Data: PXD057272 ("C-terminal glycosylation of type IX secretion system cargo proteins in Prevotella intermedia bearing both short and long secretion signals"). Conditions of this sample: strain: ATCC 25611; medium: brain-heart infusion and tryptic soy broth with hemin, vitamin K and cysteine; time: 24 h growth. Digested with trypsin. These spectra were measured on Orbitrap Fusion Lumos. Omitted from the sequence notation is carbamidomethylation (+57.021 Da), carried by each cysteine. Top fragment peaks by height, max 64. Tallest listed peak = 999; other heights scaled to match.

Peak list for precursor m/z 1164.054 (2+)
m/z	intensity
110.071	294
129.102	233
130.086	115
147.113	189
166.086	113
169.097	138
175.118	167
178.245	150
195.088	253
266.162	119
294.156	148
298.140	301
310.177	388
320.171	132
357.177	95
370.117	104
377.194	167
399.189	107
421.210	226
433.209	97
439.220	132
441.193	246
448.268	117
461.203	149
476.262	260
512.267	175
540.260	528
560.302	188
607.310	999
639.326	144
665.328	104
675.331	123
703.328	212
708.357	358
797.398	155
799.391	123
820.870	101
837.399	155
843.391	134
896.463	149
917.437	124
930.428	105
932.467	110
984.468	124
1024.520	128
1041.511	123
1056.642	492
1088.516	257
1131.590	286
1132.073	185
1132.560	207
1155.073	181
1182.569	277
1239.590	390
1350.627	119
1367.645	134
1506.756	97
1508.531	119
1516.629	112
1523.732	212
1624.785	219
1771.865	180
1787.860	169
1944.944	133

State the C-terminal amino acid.
The residue is lysine (K).

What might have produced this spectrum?
VM(ox)HGVYTGVQGPTFETPAEYK (99%)

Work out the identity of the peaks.
y5 = 607.310, b5 = 540.260, y11 = 1239.590, y2 = 310.177, y6 = 708.357, internal PAE = 298.140, immonium H = 110.071, y10 = 1182.569, b5-CH4SO = 476.262, b10 = 1088.516, internal HG = 195.088, b4 = 441.193, y1-H2O = 129.102, y3-H2O = 421.210, y15 = 1624.785, y14 = 1523.732, b6 = 703.328, y1 = 147.113, a5 = 512.267, y16 = 1787.860, b4-CH4SO = 377.194, y7 = 837.399, b8-CH4SO = 797.398, b9-CH4SO = 896.463, internal PAEY = 461.203, internal HGV = 294.156, b6-CH4SO = 639.326, internal PA = 169.097, y12 = 1367.645, b3-CH4SO = 320.171, y3 = 439.220, b10-CH4SO = 1024.520, y8 = 984.468, a6 = 675.331, y12-NH3 = 1350.627, y1-NH3 = 130.086, internal ETPA = 399.189

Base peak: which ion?
The identity of the m/z 607.310 peak is y5: the last 5 residues (PAEYK), charge 1+.

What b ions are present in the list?
b4, b5, b6 and b10.